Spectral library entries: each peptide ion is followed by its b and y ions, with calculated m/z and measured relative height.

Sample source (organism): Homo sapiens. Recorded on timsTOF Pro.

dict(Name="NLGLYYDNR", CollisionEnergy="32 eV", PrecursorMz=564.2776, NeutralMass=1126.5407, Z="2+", peak_list=[(289.162,0.79,"y2+"),(404.189,0.50,"y3+"),(567.252,0.51,"y4+"),(730.315,0.98,"y5+"),(843.400,0.29,"y6+"),(900.421,1.00,"y7+")])

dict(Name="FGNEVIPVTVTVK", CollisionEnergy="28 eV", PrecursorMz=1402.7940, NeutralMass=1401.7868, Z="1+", peak_list=[(448.183,0.79,"b4+"),(660.335,1.00,"b6+"),(743.466,0.54,"y7+"),(1056.572,0.24,"b10+"),(1256.688,0.49,"b12+")])

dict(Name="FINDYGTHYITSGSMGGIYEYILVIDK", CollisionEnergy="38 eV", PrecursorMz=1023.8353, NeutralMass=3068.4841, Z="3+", peak_list=[(587.376,0.46,"y5+"),(663.312,0.38,"b11++"),(700.460,0.62,"y6+"),(706.828,1.00,"b12++"),(863.524,0.07,"y7+"),(901.396,0.63,"b17++"),(957.938,0.70,"b18++"),(1111.484,0.57,"b9+"),(1130.072,0.70,"y20++"),(1155.630,0.41,"y9+")])

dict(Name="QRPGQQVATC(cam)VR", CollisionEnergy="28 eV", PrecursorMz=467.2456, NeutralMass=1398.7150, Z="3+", peak_list=[(268.136,0.27,"y4++"),(274.187,0.28,"y2+"),(285.167,0.50,"b2+"),(433.236,0.13,"b8++"),(434.218,0.32,"y3+"),(535.266,0.61,"y4+"),(567.300,0.55,"b5+"),(606.303,1.00,"y5+"),(636.336,0.38,"y11++"),(695.358,0.35,"b6+"),(705.371,0.33,"y6+"),(794.427,0.29,"b7+"),(833.430,0.08,"y7+"),(961.488,0.13,"y8+"),(1018.510,0.15,"y9+")])

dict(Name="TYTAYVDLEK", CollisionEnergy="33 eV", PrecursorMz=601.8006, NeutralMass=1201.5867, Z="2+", peak_list=[(276.155,0.58,"y2+"),(366.166,0.27,"b3+"),(389.239,0.38,"y3+"),(504.266,0.51,"y4+"),(600.266,0.36,"b5+"),(603.335,1.00,"y5+"),(699.335,0.29,"b6+"),(766.398,0.44,"y6+"),(814.362,0.26,"b7+"),(837.435,0.38,"y7+"),(938.483,0.55,"y8+"),(1101.546,0.13,"y9+")])

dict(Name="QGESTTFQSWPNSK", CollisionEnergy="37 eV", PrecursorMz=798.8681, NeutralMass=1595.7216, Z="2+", peak_list=[(315.130,0.35,"b3+"),(348.188,0.83,"y3+"),(402.162,0.58,"b4+"),(445.241,1.00,"y4+"),(604.257,0.37,"b6+"),(631.320,0.32,"y5+"),(718.352,0.06,"y6+"),(751.326,0.57,"b7+"),(846.410,0.82,"y7+"),(879.384,0.39,"b8+"),(993.479,0.55,"y8+"),(1094.526,0.49,"y9+"),(1195.574,0.38,"y10+"),(1282.606,0.60,"y11+")])